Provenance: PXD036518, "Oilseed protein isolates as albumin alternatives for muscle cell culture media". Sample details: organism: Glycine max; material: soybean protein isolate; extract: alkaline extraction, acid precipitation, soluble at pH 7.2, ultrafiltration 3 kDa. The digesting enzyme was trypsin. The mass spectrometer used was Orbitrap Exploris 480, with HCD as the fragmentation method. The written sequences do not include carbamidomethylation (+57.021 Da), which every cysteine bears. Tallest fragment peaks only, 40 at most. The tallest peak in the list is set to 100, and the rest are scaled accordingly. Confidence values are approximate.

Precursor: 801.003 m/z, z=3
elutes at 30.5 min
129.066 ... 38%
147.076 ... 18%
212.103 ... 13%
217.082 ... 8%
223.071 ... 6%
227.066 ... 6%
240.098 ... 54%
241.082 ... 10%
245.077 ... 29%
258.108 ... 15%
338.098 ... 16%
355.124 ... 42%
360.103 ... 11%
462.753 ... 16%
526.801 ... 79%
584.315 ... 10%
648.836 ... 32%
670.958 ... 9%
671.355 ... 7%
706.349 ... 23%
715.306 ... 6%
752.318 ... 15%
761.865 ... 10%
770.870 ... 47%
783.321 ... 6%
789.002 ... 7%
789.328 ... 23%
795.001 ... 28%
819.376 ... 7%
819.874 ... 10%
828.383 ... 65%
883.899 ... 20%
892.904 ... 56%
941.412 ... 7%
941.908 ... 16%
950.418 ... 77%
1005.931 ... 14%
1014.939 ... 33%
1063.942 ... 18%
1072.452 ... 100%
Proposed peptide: EQDEDEDEDEDKPRPSRPSQ (confidence 0.99)
Formula: C94H145N29O45; Share of listed intensity explained: 90%; Bonds covered: 12 of 19; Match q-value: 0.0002; Precursor neutral mass: 2399.987 Da; Cleavage: one end was not made by the enzyme
Peak identities:
| m/z | ion |
|---|---|
| 129.066 | y(1)-H2O |
| 147.076 | y(1) |
| 217.082 | y(2)-NH3 |
| 227.066 | internal DE-H2O |
| 240.098 | b(2)-H2O |
| 241.082 | b(2)-NH3 |
| 245.077 | internal DE |
| 258.108 | b(2) |
| 355.124 | b(3)-H2O |
| 360.103 | internal DED |
| 462.753 | y(8) 2+ |
| 526.801 | y(9) 2+ |
| 584.315 | y(10) 2+ |
| 648.836 | y(11) 2+ |
| 706.349 | y(12) 2+ |
| 715.306 | y(18) 3+ |
| 761.865 | y(13)-H2O 2+ |
| 770.870 | y(13) 2+ |
| 795.001 | precursor-H2O 3+ |
| 819.376 | y(14)-H2O 2+ |
| 819.874 | y(14)-NH3 2+ |
| 828.383 | y(14) 2+ |
| 883.899 | y(15)-H2O 2+ |
| 892.904 | y(15) 2+ |
| 941.412 | y(16)-H2O 2+ |
| 941.908 | y(16)-NH3 2+ |
| 950.418 | y(16) 2+ |
| 1005.931 | y(17)-H2O 2+ |
| 1014.939 | y(17) 2+ |
| 1063.942 | y(18)-NH3 2+ |
| 1072.452 | y(18) 2+ |